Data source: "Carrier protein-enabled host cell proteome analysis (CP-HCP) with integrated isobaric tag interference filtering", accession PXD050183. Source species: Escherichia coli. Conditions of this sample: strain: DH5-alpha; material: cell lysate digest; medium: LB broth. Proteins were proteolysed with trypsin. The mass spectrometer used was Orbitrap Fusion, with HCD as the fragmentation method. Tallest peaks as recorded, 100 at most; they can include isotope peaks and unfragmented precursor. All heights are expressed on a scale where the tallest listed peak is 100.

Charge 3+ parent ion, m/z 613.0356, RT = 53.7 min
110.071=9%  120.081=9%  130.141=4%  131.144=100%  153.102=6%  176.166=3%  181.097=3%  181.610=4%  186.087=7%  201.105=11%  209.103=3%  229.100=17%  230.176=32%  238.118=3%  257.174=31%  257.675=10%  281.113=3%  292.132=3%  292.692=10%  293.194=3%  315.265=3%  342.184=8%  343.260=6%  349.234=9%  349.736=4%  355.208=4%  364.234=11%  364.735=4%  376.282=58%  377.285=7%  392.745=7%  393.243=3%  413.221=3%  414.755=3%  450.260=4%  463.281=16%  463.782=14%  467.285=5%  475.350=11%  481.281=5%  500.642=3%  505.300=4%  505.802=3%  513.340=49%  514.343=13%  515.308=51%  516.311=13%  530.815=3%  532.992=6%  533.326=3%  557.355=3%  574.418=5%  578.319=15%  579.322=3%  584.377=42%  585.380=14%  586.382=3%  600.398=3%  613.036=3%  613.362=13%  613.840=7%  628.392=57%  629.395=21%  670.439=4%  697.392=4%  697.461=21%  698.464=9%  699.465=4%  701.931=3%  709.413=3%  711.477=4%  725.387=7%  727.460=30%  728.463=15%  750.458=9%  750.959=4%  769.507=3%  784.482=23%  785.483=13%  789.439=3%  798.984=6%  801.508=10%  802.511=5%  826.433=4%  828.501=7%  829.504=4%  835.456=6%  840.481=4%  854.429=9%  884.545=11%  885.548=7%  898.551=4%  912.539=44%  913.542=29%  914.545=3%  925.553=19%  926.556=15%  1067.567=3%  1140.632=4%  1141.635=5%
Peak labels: tag reporter = 131.144 | y1 = 376.282 | b4 = 628.392 | b3 = 515.308 | y2 = 513.340 | b7 = 912.539 | y3 = 584.377 | y2²⁺ = 257.174 | b5 = 727.460 | b7 M+1 = 913.542 | b6 = 784.482 | b4 M+1 = 629.395 | y4 = 697.461 | y6 = 925.553 | internal-PM = 229.100 | y6²⁺ = 463.281 | y6 M+1 = 926.556 | b5 M+1 = 728.463 | y3 M+1 = 585.380 | y6²⁺ M+1 = 463.782 | b3 M+1 = 516.311 | y2 M+1 = 514.343 | b6 M+1 = 785.483 | a7 = 884.545 | internal-PM-CO = 201.105 | y3²⁺ = 292.692 | y2²⁺ M+1 = 257.675 | y4²⁺ = 349.234 | H immonium = 110.071 | y4 M+1 = 698.464 | y1 M+1 = 377.285 | internal-GQ = 186.087 | a7 M+1 = 885.548 | y5 = 828.501 | b1 = 343.260 | b9 M+1 = 1141.635 | y5 M+1 = 829.504 | a5 = 699.465 | y4²⁺ M+1 = 349.736 | tag reporter = 130.141 | b9 = 1140.632 | y3²⁺ M+1 = 293.194 | internal-AH = 209.103 | y3 M+2 = 586.382 | b7 M+2 = 914.545 | a1 = 315.265 | p³⁺ = 613.036 | a4 = 600.398 | y5²⁺ = 414.755
Shortlist: {"[TMT6plex]-IGDIVGQPMLAHK[TMT6plex]": "99%"}
Error: +8.3 ppm | Matched intensity: 75% | Bond coverage: 11 of 12 | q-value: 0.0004 | From protein: Dihydrolipoyl dehydrogenase (lpdA, P0A9P2) | Termini: one end was not made by the enzyme | Order not shown by the fragments: G2-D3